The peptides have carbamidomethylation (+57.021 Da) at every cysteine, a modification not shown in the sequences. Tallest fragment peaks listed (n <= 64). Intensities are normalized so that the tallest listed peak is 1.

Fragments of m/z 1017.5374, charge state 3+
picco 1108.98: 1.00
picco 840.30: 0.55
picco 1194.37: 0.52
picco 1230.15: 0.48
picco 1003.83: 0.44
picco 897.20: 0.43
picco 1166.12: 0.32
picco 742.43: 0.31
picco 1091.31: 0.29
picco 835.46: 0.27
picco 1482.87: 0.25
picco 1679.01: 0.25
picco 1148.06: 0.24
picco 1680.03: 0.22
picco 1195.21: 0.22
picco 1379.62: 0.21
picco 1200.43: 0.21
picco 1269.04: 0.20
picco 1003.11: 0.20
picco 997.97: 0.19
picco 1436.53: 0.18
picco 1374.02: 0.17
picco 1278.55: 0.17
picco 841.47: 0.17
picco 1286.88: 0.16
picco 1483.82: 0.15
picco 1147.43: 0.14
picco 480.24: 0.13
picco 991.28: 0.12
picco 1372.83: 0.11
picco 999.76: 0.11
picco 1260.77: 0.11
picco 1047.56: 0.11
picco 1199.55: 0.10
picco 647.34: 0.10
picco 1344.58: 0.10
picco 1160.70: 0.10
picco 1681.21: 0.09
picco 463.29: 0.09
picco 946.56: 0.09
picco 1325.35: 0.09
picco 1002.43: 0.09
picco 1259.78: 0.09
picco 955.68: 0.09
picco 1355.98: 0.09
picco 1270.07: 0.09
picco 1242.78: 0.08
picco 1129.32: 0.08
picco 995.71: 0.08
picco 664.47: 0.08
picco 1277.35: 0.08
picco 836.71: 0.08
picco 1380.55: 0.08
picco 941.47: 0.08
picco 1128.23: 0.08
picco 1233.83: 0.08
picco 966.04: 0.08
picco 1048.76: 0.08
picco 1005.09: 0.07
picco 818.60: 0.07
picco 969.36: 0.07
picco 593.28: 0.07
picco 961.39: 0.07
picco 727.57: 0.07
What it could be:
1. (+43.01)-HIADLAGNPDLVLPVPAFNVINGGSHAGNK [0.35]
Assigned peaks: b_4 = 480.24, b_5 = 593.28, b_6 = 664.47, y_8 = 727.57, b_8-NH3 = 818.60, b_8 = 835.46, y_17^2 = 840.30, b_19^2 = 999.76, b_10 = 1047.56, b_10 iso1 = 1048.76, y_22^2 = 1108.98, b_11 = 1160.70, y_24^2 = 1194.37, b_12-NH3 = 1242.78, b_12 = 1259.78, y_26-H2O^2 = 1277.35, b_13 = 1372.83, y_28^2 = 1379.62, y_15 = 1482.87, y_15 iso1 = 1483.82, y_17 = 1679.01, y_17 iso1 = 1680.03

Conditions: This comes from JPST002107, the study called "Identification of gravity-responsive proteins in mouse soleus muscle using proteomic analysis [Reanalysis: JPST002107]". The sample was sourced from Mus musculus. Digestion of the proteins employed trypsin. Peptides were fragmented with CID and the spectra were recorded on LTQ Orbitrap Elite. The fragment scans are low resolution (about ±0.5 m/z).